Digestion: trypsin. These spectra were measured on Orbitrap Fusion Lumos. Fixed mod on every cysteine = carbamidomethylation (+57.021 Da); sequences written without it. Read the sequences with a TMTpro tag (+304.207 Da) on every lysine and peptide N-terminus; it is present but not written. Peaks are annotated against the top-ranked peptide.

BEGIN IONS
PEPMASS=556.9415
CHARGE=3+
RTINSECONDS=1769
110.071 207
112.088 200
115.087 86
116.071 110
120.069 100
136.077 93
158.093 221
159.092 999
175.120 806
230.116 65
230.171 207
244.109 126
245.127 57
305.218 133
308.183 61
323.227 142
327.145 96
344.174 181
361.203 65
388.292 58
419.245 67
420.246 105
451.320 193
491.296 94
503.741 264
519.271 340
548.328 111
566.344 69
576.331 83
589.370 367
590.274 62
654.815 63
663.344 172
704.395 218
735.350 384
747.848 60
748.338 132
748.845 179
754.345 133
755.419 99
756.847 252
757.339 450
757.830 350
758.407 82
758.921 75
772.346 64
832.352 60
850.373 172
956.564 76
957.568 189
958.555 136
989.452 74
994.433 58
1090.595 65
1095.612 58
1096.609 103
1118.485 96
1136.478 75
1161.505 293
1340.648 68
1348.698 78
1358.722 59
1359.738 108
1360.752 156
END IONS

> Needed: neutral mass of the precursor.
Computed: 1667.803 Da. Method: (m/z − 1.00728) × 3.

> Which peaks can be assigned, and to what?
175.12 y1, 361.20 y2, 519.27 y4, 735.35 y6, 850.37 y7, 503.74 y8++, 491.30 b1, 663.34 b3, 654.82 b9++, 747.85 b10++, 158.09 y1-NH3, 344.17 y2-NH3, 832.35 y7-H2O, 989.45 y8-NH3, 1161.51 y10-NH3, 112.09 R-NH3 immonium, 159.09 W immonium, 305.22 whole tag

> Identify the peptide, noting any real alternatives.
- WGDRDSEGTWR (0.99)

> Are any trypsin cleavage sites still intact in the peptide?
Yes, 1; the enzyme did not cut after R4.

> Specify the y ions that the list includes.
y1, y2, y4, y6, y7 and y8.

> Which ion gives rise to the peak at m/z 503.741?
Identity of m/z 503.741: y8++ - the last 8 residues (RDSEGTWR), charge 2+.

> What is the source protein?
Eukaryotic translation initiation factor 3 subunit A (Eif3a, P23116), residues 890 to 900.